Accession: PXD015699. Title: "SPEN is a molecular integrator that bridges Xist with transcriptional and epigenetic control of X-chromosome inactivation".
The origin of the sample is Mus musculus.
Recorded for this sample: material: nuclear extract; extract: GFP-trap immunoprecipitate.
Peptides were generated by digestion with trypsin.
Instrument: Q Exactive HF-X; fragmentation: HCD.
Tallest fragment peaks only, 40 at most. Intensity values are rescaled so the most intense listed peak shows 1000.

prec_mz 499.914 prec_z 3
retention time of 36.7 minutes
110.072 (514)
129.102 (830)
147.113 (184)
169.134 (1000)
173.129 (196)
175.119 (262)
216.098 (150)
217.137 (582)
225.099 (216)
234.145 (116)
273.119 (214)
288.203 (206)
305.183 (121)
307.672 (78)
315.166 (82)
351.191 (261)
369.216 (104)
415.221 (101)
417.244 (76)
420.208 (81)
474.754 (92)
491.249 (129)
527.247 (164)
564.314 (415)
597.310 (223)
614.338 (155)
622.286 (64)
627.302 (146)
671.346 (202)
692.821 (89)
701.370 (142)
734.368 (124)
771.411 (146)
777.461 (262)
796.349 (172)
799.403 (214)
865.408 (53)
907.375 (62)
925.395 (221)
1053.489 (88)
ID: LMSLKESSMADASK
Reliability: firm
Alternatives: none close
Chemical formula: C61H108N16O23S2
Explained intensity: 37%
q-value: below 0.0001
Taxon: Mus musculus
Residues the ladder does not order: S3-L4
Annotation: y1-H2O+ = 129.10, y1+ = 147.11, a2+ = 217.14, y2+ = 234.15, y3+ = 305.18, y4+ = 420.21, y5+ = 491.25, y10++ = 527.25, y6+ = 622.29, y12++ = 627.30, y13++ = 692.82, b7-H2O+ = 771.41, y8+ = 796.35, y9-H2O+ = 907.38, y9+ = 925.40, y10+ = 1053.49